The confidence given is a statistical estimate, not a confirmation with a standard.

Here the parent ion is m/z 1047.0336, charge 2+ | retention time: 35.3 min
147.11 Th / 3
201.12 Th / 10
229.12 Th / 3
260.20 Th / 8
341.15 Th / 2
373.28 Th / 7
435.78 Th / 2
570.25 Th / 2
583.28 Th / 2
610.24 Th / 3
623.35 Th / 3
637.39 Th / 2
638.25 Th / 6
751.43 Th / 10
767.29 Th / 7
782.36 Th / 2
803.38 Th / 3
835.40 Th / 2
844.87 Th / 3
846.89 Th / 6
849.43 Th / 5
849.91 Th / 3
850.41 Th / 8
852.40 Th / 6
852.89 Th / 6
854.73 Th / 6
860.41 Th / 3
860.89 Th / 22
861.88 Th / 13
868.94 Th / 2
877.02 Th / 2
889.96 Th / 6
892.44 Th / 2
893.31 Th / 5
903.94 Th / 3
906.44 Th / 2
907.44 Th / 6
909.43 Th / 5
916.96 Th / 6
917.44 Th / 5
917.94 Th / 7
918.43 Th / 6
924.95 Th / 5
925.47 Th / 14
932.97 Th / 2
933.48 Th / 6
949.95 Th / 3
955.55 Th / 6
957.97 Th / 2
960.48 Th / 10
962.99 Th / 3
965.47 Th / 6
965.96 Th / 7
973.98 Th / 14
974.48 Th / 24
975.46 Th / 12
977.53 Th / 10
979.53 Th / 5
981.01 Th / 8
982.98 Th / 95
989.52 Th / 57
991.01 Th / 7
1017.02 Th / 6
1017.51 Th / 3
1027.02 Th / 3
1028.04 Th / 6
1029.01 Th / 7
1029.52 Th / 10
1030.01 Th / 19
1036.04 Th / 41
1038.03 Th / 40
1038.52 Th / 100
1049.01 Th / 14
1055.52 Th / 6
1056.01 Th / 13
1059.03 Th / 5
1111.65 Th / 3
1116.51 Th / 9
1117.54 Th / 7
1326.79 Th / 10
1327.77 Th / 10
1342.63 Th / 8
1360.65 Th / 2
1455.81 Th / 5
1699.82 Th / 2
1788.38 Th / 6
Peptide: DLSGNEESKRPENLEILK plus a sodium ion in place of a proton (+21.982 Da), site not determined
Confidence in the match: 0.90
Next best: n/a
Protein: PH domain-containing protein DDB_G0275795 (DDB_G0275795, Q1ZXL0)
Organism: Dictyostelium discoideum
Precursor neutral mass: 2092.053 Da
Peak annotations: 1038.52 (precursor-NH3(2+)) | 989.52 (y17(2+)) | 1038.03 (precursor-H2O(2+)) | 974.48 (b17(2+) M+1) | 860.89 (b15(2+)) | 973.98 (b17(2+)) | 1326.79 (y11) | 201.12 (a2) | 260.20 (y2) | 981.01 (y17-NH3(2+)) | 767.29 (b7) | 917.94 (b16(2+) M+1) | 373.28 (y3) | 955.55 (y8) | 965.47 (b17-NH3(2+)) | 638.25 (b6) | 917.44 (b16(2+)) | 1455.81 (y12) | 229.12 (b2) | 147.11 (y1) | 1111.65 (y9) | 610.24 (a6) | 583.28 (int(PENLE)) | 341.15 (int(PEN))

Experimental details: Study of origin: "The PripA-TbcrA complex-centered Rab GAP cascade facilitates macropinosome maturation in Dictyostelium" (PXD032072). The sample under study is from Dictyostelium discoideum. The enzyme used for digestion was trypsin. Instrument: Q Exactive (fragmentation by HCD).